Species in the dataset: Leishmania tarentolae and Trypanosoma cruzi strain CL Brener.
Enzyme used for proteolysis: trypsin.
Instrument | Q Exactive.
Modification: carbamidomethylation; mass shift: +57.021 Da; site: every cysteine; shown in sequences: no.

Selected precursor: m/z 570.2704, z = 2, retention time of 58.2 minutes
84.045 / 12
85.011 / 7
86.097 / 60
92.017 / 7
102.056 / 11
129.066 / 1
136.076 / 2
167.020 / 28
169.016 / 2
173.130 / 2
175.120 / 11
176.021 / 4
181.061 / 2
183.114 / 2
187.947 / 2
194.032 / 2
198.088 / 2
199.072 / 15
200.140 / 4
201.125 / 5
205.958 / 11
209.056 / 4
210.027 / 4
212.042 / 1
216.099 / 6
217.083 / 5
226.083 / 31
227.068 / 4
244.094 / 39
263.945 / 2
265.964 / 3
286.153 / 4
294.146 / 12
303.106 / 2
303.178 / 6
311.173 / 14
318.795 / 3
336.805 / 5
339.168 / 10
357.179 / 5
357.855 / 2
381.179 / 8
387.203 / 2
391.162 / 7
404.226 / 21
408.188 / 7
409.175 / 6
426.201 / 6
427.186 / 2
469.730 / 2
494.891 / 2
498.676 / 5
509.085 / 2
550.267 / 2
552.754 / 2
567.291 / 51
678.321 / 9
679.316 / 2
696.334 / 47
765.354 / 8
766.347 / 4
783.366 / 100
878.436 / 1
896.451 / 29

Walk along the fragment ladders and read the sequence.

For precursor m/z 570.2704 and charge 2+: neutral mass 1138.526 Da.

Stepping through the y ions from the C-terminus, beginning from water plus a proton (19.018):
y1 175.120: +156.102 = R
y2 303.178: +128.058 = Q
y3 404.226: +101.048 = T
y4 567.291: +163.065 = Y
y5 696.334: +129.043 = E
y6 783.366: +87.032 = S
y7 896.451: +113.085 = L/I
Last y ion to MH+: 243.08 = possibly D + Q, or E + N, or G + W

The b ladder begins at 1.007 (a proton) and is read from the N-terminus:
b2 244.094: +243.087 = possibly D + Q, or E + N, or G + W
b3 357.179: +113.085 = L/I

From these steps alone: {243.087}LSEYTQR. L stands for leucine or isoleucine, which have the same mass.

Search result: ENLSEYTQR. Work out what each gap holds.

243.087 = EN (calculated 243.086)
Calculated mass 1138.525 Da; observed 1138.526 Da.

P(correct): 99%
Identified fragments:
84.045: imm. E-H2O
86.097: imm. L/I
102.056: a1
136.076: imm. Y
173.130: internal-LS-CO
175.120: y1
183.114: internal-LS-H2O
199.072: internal-SE-H2O
201.125: internal-LS
216.099: a2
217.083: internal-SE
226.083: b2-H2O
227.068: b2-NH3
244.094: b2
286.153: y2-NH3
303.178: y2
339.168: b3-H2O
357.179: b3
387.203: y3-NH3
404.226: y3
426.201: b4-H2O
427.186: b4-NH3
550.267: y4-NH3
567.291: y4
678.321: y5-H2O
696.334: y5
765.354: y6-H2O
766.347: y6-NH3
783.366: y6
878.436: y7-H2O
896.451: y7